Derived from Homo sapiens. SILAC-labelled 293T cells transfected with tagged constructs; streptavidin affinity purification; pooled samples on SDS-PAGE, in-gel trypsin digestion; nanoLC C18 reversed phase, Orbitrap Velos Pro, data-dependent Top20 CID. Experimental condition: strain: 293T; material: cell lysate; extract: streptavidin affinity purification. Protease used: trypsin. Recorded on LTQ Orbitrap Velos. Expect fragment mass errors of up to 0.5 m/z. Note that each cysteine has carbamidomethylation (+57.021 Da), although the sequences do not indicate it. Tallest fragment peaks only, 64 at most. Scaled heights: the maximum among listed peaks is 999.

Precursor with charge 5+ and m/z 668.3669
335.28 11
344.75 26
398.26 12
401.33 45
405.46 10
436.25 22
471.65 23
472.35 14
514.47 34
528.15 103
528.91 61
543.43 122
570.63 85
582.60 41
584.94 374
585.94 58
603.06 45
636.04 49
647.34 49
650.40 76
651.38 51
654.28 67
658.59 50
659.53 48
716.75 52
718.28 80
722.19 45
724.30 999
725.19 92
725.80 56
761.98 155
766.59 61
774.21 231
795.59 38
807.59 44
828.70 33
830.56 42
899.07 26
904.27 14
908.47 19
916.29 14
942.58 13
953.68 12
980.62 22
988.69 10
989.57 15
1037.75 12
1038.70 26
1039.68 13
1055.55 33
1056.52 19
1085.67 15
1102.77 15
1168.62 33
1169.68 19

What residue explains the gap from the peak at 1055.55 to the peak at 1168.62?
The residue matching the gap of 113.07 is leucine or isoleucine (L/I), residue mass 113.08.

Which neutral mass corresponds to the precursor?
Subtract 1.00728 from the m/z and multiply the result by 5: 3336.798 Da.

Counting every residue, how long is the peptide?
Number of residues: 28.

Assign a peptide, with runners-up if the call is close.
- LK(+4)ER(+6)EEFLIPIYHQVAVQFADLHDTPGR(+6) [99%]

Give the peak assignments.
344.75 (y6 2+), 401.33 (y7 2+), 436.25 (y4), 528.15 (b8 2+), 584.94 (b9 2+), 724.30 (y19 3+), 761.98 (y20 3+), 766.59 (y14 2+), 795.59 (b6), 830.56 (y15 2+), 899.07 (y16 2+), 1055.55 (b8), 1056.52 (b8 iso1), 1168.62 (b9), 1169.68 (b9 iso1)

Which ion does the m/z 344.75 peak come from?
The annotation at m/z 344.75 is y6 2+, which stands for the last 6 residues (HDTPGR), charge 2+.

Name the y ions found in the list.
y4, y6, y7, y14, y15, y16, y19 and y20.

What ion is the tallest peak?
It is y19 3+ at m/z 724.30: the last 19 residues (PIYHQVAVQFADLHDTPGR), charge 3+.